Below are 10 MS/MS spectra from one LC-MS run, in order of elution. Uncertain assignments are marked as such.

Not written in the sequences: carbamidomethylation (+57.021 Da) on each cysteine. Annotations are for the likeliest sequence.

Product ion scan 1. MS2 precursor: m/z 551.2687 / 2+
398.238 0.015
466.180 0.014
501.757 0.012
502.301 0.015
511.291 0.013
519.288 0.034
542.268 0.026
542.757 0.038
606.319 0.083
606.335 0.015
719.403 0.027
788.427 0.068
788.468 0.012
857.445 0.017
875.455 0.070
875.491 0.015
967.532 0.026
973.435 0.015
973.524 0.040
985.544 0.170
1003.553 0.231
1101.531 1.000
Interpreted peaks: 1101.531 [precursor], 606.319 [y6], 875.455 [y9-H3PO4], 788.427 [y8-H3PO4], 542.757 [precursor-NH3 2+], 519.288 [y5], 719.403 [y7], 542.268 [precursor-H2O 2+], 398.238 [b4-H3PO4], 973.435 [y9]
Plausible peptides:
  KSS[Phospho]ISSISGR (prob. 0.80)
  KS[Phospho]SISSISGR (prob. 0.15)
The fragments leave the site open.

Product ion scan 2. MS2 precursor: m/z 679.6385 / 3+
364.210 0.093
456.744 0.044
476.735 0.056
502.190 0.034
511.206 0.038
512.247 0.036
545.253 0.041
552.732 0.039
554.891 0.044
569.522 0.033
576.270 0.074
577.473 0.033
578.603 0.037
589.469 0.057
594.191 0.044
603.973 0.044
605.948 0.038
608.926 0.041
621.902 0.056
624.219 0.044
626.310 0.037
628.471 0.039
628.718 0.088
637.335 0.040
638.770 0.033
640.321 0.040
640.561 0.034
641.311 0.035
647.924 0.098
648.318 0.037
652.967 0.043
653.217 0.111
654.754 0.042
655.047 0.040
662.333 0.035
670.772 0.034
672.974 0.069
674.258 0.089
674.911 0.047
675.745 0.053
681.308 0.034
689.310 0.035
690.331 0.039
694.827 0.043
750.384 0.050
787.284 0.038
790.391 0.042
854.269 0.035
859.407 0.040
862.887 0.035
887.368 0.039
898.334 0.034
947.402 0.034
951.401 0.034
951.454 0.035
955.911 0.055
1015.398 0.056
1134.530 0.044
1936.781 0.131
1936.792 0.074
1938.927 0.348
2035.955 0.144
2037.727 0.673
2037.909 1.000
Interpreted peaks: 576.270 [b11 2+], 1015.398 [y8], 637.335 [b6], 787.284 [y6], 689.310 [y6-H3PO4], 951.454 [b9]
Plausible peptides:
  ENAPKPQDAAEVS[Phospho]SEQEK (prob. 0.50)
  ENAPKPQDAAEVSS[Phospho]EQEK (prob. 0.40)
The fragments leave the site open.

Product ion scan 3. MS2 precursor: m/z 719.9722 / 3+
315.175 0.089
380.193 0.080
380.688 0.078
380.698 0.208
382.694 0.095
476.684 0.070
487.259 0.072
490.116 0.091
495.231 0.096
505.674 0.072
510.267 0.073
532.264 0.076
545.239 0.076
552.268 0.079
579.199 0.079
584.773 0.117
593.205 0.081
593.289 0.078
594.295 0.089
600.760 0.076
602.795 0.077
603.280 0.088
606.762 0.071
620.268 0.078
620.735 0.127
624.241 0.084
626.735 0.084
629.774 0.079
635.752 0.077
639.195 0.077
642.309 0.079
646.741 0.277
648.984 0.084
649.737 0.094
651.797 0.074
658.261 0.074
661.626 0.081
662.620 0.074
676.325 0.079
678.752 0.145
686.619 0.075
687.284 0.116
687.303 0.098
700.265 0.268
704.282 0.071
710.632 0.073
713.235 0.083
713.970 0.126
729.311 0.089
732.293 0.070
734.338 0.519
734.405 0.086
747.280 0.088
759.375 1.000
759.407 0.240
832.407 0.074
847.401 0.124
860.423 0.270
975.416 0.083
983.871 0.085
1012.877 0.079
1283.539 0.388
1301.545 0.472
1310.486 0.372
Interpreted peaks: 759.375 [y7], 1301.545 [b12-H3PO4], 860.423 [y8], 700.265 [b12 2+], 713.970 [precursor-H2O 3+], 687.303 [precursor-H3PO4 3+], 649.737 [b11 2+], 983.871 [b18-NH3 2+], 593.205 [b10 2+], 380.193 [y7 2+], 600.760 [b11-H3PO4 2+], 487.259 [y9 2+], 704.282 [b6]
Plausible peptides:
  S[Phospho]PPREGS[Phospho]QGELTPANSQSR (prob. 0.60)

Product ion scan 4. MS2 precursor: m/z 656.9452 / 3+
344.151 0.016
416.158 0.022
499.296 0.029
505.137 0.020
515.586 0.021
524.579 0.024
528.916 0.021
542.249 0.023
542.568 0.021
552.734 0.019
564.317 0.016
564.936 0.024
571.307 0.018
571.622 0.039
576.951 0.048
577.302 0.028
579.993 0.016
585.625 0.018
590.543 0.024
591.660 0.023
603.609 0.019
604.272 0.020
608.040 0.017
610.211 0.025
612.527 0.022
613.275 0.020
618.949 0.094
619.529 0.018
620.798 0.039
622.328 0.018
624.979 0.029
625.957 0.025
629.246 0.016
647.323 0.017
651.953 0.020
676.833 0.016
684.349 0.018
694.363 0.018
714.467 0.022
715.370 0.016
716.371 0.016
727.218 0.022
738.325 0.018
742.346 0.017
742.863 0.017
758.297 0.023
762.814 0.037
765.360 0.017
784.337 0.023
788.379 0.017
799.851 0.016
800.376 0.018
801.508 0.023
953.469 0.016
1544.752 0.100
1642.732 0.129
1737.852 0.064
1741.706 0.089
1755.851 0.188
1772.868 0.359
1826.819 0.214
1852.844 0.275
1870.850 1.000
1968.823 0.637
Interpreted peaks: 1968.823 [precursor], 1755.851 [y15-H3PO4], 1642.732 [y14-H3PO4], 762.814 [y12 2+], 727.218 [b6], 542.568 [y13 3+], 629.246 [b6-H3PO4], 344.151 [b3]
Plausible peptides:
  DLDTS[Phospho]DRKEDVLS[Phospho]TSK (prob. 0.25)
  DLDTS[Phospho]DRKEDVLSTS[Phospho]K (prob. 0.20)
  DLDTS[Phospho]DRKEDVLST[Phospho]SK (prob. 0.10)
  DLDT[Phospho]SDRKEDVLS[Phospho]TSK (prob. 0.10)
The fragments leave the site open.

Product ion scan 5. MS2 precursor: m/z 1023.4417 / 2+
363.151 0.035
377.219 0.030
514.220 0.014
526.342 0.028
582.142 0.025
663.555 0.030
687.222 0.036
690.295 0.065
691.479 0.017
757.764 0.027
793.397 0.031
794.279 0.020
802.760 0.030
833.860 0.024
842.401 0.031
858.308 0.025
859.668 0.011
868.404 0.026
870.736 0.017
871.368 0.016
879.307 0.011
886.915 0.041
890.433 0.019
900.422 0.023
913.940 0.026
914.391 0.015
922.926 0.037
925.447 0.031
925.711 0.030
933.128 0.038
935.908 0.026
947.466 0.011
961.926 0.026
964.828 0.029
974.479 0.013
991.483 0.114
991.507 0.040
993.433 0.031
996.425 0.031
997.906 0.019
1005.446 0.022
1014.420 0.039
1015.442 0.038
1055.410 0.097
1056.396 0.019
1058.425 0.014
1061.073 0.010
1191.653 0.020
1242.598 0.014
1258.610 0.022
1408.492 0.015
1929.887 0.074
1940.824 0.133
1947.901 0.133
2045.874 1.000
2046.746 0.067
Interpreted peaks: 2045.874 [precursor], 1940.824 [b18], 991.483 [b9], 690.295 [y7], 1014.420 [precursor-H2O 2+], 363.151 [y4], 833.860 [b15-NH3 2+], 1258.610 [b12-H3PO4], 890.433 [b8]
Plausible peptides:
  KPVTVS[Phospho]PTTPTS[Phospho]PTEGEAS (prob. 0.60)
  KPVTVS[Phospho]PTTPT[Phospho]SPTEGEAS (prob. 0.10)
  KPVT[Phospho]VSPTTPTS[Phospho]PTEGEAS (prob. 0.10)
The fragments leave the site open.

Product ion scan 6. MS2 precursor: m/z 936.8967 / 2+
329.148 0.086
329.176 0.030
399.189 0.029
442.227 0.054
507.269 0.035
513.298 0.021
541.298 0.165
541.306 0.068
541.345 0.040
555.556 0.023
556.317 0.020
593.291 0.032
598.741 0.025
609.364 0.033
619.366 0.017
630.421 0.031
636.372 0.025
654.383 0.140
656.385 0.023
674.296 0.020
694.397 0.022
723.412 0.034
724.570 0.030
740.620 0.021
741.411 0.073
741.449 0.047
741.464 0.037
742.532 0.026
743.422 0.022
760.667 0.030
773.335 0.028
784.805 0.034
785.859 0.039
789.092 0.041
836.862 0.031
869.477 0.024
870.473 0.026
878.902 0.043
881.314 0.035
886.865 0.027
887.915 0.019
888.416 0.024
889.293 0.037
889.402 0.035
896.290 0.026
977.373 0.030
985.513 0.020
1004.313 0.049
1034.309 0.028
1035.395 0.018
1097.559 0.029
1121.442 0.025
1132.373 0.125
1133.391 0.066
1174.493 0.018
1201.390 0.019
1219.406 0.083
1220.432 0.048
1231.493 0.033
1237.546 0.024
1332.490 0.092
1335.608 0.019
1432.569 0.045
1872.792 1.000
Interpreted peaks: 1872.792 [precursor], 541.298 [b5], 654.383 [b6], 1132.373 [y10], 1332.490 [y12], 329.148 [b3], 1219.406 [y11], 741.411 [b7], 442.227 [b4], 1004.313 [y8], 889.293 [y7], 723.412 [b7-H2O], 836.862 [y15 2+], 977.373 [y9-H3PO4], 870.473 [b9 13C], 636.372 [b6-H2O], 1121.442 [y11-H3PO4], 869.477 [b9], 888.416 [precursor-H3PO4 2+ 13C], 887.915 [precursor-H3PO4 2+], 1201.390 [y11-H2O]
Plausible peptides:
  AEQLVLSGADSDEDTS[Phospho]R (prob. 0.40)
  AEQLVLSGADS[Phospho]DEDTSR (prob. 0.35)
  AEQLVLSGADSDEDT[Phospho]SR (prob. 0.25)
The fragments leave the site open.

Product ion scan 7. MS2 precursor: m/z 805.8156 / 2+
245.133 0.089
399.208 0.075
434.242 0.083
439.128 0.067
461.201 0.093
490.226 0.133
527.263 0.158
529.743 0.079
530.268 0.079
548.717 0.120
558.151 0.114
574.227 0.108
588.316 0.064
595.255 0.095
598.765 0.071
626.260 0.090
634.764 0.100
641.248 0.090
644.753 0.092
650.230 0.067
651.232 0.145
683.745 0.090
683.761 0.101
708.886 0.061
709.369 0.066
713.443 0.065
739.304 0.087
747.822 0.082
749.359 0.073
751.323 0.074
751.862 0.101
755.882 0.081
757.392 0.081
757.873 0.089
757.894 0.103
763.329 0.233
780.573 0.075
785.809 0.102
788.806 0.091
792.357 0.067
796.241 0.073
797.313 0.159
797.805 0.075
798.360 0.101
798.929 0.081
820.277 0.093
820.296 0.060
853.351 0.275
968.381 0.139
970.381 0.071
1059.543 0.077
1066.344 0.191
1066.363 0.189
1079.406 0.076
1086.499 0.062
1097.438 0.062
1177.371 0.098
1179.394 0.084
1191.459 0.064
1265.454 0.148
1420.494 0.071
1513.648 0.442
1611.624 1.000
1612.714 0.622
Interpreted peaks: 853.351 [y7-H3PO4], 1066.363 [y8], 797.313 [precursor-NH3 2+], 527.263 [b5-H2O], 1265.454 [y10], 968.381 [y8-H3PO4], 490.226 [y4], 548.717 [y9-H3PO4 2+], 634.764 [y11-H3PO4 2+], 1177.371 [y9-NH3], 683.745 [y11 2+], 245.133 [b2], 399.208 [b4-H2O], 820.296 [y6]
Plausible peptides:
  MLTAQDMS[Phospho]YDEAR (prob. 0.99)
Mass error: +0.8 ppm | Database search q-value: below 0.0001 | Residues the ladder does not order: M1-L2, A4-Q5, D6-M7, S8-Y9, D10-R13

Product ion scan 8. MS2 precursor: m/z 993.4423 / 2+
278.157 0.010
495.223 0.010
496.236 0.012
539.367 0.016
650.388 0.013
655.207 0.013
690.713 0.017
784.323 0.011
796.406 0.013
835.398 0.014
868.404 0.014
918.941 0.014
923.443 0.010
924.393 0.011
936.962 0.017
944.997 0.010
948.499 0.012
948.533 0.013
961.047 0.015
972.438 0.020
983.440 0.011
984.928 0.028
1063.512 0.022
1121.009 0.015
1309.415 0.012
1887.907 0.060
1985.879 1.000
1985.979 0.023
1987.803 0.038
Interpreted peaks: 1985.879 [precursor], 984.928 [precursor-NH3 2+], 1063.512 [b9], 835.398 [b7], 650.388 [b6-H3PO4], 948.499 [b8], 278.157 [y2]
Plausible peptides:
  T[Phospho]PVKLESIDGNEEESMK (prob. 0.65)
  TPVKLES[Phospho]IDGNEEESMK (prob. 0.25)
The fragments leave the site open.

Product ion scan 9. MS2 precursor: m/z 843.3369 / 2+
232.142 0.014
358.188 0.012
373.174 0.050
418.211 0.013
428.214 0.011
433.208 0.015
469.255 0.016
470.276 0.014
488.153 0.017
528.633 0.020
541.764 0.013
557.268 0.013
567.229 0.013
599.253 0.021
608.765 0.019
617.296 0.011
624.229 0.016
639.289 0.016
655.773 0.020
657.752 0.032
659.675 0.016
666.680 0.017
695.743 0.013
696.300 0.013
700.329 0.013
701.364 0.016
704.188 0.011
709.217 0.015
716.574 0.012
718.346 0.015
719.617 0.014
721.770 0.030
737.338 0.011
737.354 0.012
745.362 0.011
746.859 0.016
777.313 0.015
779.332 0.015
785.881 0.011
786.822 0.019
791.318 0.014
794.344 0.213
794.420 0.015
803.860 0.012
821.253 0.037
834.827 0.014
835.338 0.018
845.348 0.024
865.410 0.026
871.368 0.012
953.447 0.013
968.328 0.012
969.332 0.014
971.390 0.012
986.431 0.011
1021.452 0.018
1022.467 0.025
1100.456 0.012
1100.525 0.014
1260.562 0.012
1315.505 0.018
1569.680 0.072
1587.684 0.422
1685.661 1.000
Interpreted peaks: 1685.661 [precursor], 794.344 [precursor-H3PO4 2+], 373.174 [b3], 821.253 [y7], 721.770 [y12 2+], 865.410 [b7], 1021.452 [b9-H3PO4], 469.255 [y5-H3PO4], 777.313 [y13-NH3 2+], 433.208 [b7 2+], 718.346 [b6], 834.827 [precursor-NH3 2+], 969.332 [y8 13C], 232.142 [y2], 567.229 [y5], 700.329 [b6-H2O], 968.328 [y8], 971.390 [y9-H3PO4], 617.296 [b5]
Plausible peptides:
  DKEPFTFSS[Phospho]PAS[Phospho]GR (prob. 0.60)
  DKEPFTFS[Phospho]SPAS[Phospho]GR (prob. 0.35)
The fragments leave the site open.

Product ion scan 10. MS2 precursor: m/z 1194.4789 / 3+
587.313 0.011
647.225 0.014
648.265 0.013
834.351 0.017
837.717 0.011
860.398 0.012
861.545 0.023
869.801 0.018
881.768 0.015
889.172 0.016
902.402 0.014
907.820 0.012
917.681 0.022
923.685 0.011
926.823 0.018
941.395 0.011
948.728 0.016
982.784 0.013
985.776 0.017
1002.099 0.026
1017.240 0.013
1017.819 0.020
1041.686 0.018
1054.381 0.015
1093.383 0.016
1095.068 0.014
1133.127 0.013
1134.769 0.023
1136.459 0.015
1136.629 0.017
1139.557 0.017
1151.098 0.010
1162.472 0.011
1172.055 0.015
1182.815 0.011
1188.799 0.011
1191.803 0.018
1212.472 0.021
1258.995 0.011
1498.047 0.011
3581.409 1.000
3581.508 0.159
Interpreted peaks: none made
Plausible peptides: no confident match

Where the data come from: Organism of origin: Homo sapiens. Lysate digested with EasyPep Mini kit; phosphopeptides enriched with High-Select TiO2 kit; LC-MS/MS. Proteolytic enzyme: trypsin.